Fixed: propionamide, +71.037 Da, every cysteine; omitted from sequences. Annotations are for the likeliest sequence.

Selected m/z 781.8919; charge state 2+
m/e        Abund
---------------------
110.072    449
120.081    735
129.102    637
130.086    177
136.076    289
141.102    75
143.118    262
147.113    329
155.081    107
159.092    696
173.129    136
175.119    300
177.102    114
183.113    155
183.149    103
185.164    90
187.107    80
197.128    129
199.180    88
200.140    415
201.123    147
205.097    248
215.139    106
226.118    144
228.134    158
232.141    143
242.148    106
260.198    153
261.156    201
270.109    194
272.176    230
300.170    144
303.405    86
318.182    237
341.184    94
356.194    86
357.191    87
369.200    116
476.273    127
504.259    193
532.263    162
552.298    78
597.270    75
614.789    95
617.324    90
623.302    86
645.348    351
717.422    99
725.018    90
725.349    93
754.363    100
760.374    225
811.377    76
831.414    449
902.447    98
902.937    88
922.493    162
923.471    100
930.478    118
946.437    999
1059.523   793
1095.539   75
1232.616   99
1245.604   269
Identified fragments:
m/z 175.12: y1+ +R
m/z 232.14: y2+ +G
m/z 369.20: y3+ +H
m/z 532.26: y4+ +Y
m/z 645.35: y5+ +L
m/z 760.37: y6+ +D
m/z 831.41: y7+ +A
m/z 946.44: y8+ +D
m/z 1059.52: y9+ +L
m/z 1245.60: y10+ +W
m/z 623.30: y10++
m/z 205.10: b2+ +FG
m/z 318.18: b3+ +L
m/z 504.26: b4+ +W
m/z 614.79: y10-NH3++
m/z 300.17: b3-H2O+
m/z 177.10: a2+
m/z 357.19: int. GLW
m/z 110.07: Imm-H
m/z 120.08: Imm-F
m/z 136.08: Imm-Y
m/z 159.09: Imm-W
Top candidate: FGLWLDADLYHGR
Estimated confidence: 99%
Modified residues: none
Error: +0.9 ppm
Intensity explained: 54%
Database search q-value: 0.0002
Protein match: Nuclear receptor coactivator 7 (NCOA7, Q8NI08)
Position in protein: 901-913
Protein's organism: Homo sapiens
Neutral mass: 1561.769 Da

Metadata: Taxon: Homo sapiens. Digested with trypsin. The instrument was Q Exactive HF, and the fragmentation method was HCD.